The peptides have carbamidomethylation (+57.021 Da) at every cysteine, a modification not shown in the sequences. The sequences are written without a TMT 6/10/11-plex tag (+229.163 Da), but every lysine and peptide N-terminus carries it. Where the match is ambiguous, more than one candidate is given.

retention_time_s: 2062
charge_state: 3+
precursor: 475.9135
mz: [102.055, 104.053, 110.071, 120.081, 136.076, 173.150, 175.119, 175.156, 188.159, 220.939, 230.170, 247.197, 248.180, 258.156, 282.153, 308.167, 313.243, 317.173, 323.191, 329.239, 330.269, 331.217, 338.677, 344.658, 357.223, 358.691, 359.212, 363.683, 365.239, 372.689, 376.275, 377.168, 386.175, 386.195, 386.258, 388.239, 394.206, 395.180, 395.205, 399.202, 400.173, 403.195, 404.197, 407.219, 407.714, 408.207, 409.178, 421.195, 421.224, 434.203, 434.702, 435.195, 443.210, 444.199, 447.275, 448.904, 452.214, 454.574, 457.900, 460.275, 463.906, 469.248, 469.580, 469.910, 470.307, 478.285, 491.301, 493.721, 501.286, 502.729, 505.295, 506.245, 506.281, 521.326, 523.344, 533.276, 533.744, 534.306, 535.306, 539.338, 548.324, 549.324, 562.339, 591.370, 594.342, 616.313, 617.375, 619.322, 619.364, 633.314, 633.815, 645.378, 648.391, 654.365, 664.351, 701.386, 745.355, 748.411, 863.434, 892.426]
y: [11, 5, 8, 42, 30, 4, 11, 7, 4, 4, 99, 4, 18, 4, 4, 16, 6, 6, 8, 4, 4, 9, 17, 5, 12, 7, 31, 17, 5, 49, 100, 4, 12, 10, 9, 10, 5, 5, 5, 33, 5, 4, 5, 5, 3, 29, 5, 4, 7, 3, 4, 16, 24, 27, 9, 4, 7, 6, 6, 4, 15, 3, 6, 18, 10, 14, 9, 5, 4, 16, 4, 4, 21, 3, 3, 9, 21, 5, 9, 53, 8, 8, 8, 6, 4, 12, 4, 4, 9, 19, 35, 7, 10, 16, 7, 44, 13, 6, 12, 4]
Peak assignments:
y1 175.119
y3 421.224
y4 534.306
b1 329.239
b3 501.286
b4 616.313
b5 745.355
b6 892.426
y2-CH4SO 258.156
y3-CH4SO 357.223
y3-NH3 404.197
y4-CH4SO 470.307
y5-CH4SO 617.375
y5-NH3 664.351
prec-H2O³⁺ 469.910
imm(E) 102.055
imm(M) 104.053
imm(F) 120.081
intact tag 230.170
Sequence: VDGDEFLVM[+15.9949]R
Confidence: strong
Competing matches: none
Modified residues: oxidation on M9
Theoretical neutral mass: 1424.7173 Da
Error: +1.0 ppm
Explained intensity: 21%
Backbone bonds with an ion: 7 of 9
Organism: Oceanidesulfovibrio marinus
Neutral mass: 1424.719 Da

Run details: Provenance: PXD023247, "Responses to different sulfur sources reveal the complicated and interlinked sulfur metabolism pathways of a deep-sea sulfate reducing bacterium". The biological source of the sample is Oceanidesulfovibrio marinus. The sample: run type: fraction series; strain: CS1; material: cells. Digestion was done with trypsin. Mass spectrometer: Q Exactive Plus. Fragmentation method: HCD.